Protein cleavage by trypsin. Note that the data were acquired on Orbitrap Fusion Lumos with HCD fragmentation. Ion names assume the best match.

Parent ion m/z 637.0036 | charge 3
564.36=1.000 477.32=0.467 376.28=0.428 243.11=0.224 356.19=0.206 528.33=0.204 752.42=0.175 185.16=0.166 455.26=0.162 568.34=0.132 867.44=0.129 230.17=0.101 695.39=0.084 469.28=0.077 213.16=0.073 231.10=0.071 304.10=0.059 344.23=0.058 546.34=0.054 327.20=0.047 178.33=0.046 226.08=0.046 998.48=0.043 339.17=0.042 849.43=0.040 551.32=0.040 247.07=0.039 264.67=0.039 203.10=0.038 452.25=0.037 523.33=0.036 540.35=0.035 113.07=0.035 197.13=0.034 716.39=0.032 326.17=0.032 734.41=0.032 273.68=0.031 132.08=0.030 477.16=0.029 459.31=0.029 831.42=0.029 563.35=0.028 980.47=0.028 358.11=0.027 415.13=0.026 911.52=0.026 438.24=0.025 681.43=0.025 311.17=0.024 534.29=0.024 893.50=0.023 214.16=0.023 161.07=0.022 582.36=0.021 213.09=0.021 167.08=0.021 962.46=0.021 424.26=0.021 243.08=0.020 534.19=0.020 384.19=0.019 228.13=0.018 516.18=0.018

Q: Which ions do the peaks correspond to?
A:
y1 +K[+229.1629]: 376.28
y2 +T: 477.32
y3 +S: 564.36
y4 +M: 695.39
y5 +G: 752.42
y6 +D: 867.44
y7 +M: 998.48
b2 +VI: 213.16
b3 +N: 327.20
b4 +Q: 455.26
b5 +I: 568.34
b6 +L: 681.43
b8 +TE: 911.52
y2-H2O: 459.31
y3-H2O: 546.34
y3-H2O++: 273.68
y5-H2O: 734.41
y6-H2O: 849.43
y7-H2O: 980.47
b4-NH3: 438.24
b5-NH3: 551.32
b8-H2O: 893.50
a2: 185.16
a5: 540.35
int. TE-CO: 203.10
int. TE-H2O: 213.09
int. IN: 228.13
int. TE: 231.10
int. NQ: 243.11
int. MD: 247.07
int. MDG: 304.10
int. INQ: 356.19
int. INQI: 469.28
int. TEMD: 477.16
cleaved tag: 230.17

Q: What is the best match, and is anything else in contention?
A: VINQILTEMDGMSTK[+229.1629], probability 99%

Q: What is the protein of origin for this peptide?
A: Transitional endoplasmic reticulum ATPase (VCP, P55072), residues 600 to 614.

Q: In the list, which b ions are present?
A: b2, b3, b4, b5, b6 and b8.